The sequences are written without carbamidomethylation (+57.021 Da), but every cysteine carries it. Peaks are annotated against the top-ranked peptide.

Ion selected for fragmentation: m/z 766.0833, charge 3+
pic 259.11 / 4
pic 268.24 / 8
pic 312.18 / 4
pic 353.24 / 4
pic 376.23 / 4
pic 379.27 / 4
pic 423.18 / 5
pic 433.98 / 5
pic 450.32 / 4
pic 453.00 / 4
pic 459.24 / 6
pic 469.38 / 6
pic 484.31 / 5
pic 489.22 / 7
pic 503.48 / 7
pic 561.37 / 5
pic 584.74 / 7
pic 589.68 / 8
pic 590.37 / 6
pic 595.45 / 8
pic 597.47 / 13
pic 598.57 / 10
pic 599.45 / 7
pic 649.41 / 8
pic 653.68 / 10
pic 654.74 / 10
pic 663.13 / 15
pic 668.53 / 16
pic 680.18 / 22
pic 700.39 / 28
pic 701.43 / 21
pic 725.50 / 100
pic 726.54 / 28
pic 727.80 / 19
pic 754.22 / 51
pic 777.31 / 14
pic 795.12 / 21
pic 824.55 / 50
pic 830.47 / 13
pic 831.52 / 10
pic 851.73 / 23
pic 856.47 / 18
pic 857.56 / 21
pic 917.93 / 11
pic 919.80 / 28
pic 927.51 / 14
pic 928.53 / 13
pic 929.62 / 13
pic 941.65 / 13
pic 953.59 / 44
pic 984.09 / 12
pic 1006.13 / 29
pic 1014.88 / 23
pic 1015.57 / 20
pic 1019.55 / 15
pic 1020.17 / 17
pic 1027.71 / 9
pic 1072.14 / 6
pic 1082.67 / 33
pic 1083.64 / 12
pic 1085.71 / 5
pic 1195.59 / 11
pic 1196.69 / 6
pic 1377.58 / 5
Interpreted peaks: {"259.11": "b2", "268.24": "y2", "312.18": "b3-H2O", "379.27": "y3-H2O", "459.24": "b4", "595.45": "b5", "597.47": "y5", "668.53": "y6", "680.18": "y18+++", "725.50": "y7", "726.54": "y7 iso1", "795.12": "y14++", "824.55": "y8", "851.73": "y15++", "919.80": "y16++", "941.65": "b17-H2O++", "953.59": "y9", "984.09": "y17++", "1006.13": "b18-H2O++", "1014.88": "b18++", "1019.55": "y18++", "1082.67": "y10", "1195.59": "y11"}
Peptide candidates:
1. EEAEK[+8.0142]LK[+8.0142]EQLEEVGATVEIK[+8.0142] (tentative, 50%)
2. EEAEK[+8.0142]LK[+8.0142]EQLEEVGATVELK[+8.0142] (tentative, 50%)
The I/L forms fit the peaks equally well.

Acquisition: Biological source: Staphylococcus aureus subsp. aureus str. Newman. Enzymatic digestion was performed using trypsin. Fragments were measured at unit resolution, so match them within 0.5 m/z.